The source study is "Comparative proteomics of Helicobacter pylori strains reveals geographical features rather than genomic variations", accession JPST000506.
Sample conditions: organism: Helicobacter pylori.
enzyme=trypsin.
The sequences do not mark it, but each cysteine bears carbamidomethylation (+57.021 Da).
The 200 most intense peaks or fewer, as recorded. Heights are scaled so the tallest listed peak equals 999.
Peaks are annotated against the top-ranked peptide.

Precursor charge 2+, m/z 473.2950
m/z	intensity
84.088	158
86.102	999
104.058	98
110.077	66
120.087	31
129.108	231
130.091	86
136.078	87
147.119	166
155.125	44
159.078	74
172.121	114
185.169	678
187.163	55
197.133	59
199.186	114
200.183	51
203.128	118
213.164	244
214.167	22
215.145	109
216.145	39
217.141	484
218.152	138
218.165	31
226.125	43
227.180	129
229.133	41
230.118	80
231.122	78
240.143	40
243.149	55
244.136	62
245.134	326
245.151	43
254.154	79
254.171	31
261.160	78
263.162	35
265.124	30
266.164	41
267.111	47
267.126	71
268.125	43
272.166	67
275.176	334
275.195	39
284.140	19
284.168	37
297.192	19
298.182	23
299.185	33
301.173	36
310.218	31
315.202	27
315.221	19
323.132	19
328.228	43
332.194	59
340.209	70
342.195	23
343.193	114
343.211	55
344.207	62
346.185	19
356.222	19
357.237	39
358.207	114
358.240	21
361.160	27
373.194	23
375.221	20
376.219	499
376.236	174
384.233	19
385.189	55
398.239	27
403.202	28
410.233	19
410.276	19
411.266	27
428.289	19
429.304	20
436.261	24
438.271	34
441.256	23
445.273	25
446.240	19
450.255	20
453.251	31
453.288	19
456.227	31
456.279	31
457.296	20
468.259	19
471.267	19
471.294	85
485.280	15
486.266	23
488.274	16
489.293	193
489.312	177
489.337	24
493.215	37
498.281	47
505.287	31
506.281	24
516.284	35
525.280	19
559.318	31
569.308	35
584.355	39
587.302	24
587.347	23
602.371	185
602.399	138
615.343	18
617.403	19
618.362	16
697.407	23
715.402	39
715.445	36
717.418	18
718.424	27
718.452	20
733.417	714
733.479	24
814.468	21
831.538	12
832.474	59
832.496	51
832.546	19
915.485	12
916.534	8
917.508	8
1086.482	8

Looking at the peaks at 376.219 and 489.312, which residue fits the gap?
Gap: 113.093 | Match: leucine or isoleucine (L/I) | Residue mass: 113.084

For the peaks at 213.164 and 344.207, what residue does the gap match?
The match is methionine (M): gap 131.043, residue mass 131.040.

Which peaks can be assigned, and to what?
147.119	y1 +K
218.152	y2 +A
275.176	y3 +G
376.219	y4 +T
489.312	y5 +L
245.151	y5 2+
602.399	y6 +L
733.417	y7 +M
832.496	y8 +V
213.164	b2 +LV
344.207	b3 +M
457.296	b4 +L
129.108	y1-H2O
130.091	y1-NH3
358.207	y4-H2O
471.294	y5-H2O
715.402	y7-H2O
814.468	y8-H2O
185.169	a2
230.118	internal-TGA
254.154	internal-LTG-H2O
272.166	internal-LTG
310.218	internal-LLT-H2O
328.228	internal-LLT
104.058	imm(M)
214.167	b2 13C

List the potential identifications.
LVMLLTGAK
Match confidence: 0.99

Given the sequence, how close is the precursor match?
The m/z should be 473.2937 in theory, so the error is +2.7 ppm.

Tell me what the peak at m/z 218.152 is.
The m/z 218.152 peak is y2, meaning the last 2 residues (AK), charge 1+.